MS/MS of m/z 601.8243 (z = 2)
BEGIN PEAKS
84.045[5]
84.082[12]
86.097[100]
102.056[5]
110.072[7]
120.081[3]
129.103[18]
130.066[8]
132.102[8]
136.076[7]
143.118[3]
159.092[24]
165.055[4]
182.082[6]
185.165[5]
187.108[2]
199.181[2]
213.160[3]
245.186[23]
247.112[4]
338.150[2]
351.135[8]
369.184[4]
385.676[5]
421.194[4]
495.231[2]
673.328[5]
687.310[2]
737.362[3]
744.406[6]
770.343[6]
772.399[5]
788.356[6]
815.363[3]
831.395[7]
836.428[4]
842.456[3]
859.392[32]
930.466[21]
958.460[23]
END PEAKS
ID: ADERGSATAVLL - very likely
Modifications: none; Monoisotopic mass: 1201.6303 Da; Precursor mass error: +3.1 ppm; Explained intensity: 64%; Bond coverage: 5 of 11; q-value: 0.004; From protein: YtxH domain-containing protein (NITMOv2_3430, A0A0K2GGS7); Protein positions: 8-19; Order taken from the database: A1-A7
Peak identities: 84.045 [immonium E-H2O] | 86.097 [immonium L/I] | 102.056 [immonium E] | 132.102 [y1] | 185.165 [int. VL-CO] | 213.160 [int. VL] | 245.186 [y2] | 385.676 [b8-H2O++] | 421.194 [b9-H2O++] | 687.310 [b7] | 770.343 [b8-H2O] | 788.356 [b8] | 831.395 [a9] | 859.392 [b9] | 930.466 [a10] | 958.460 [b10]

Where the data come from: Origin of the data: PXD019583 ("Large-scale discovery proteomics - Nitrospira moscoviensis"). The sample was sourced from Nitrospira moscoviensis. Experimental condition: strain: M-1; genome: NZ_CP011801.1; material: cells; medium: NOB mineral salts medium with nitrite; setting: membrane bioreactor, steady state; extract: membrane protein fraction (DDM solubilised). Protein digestion was performed with chymotrypsin. MS instrument: Q Exactive.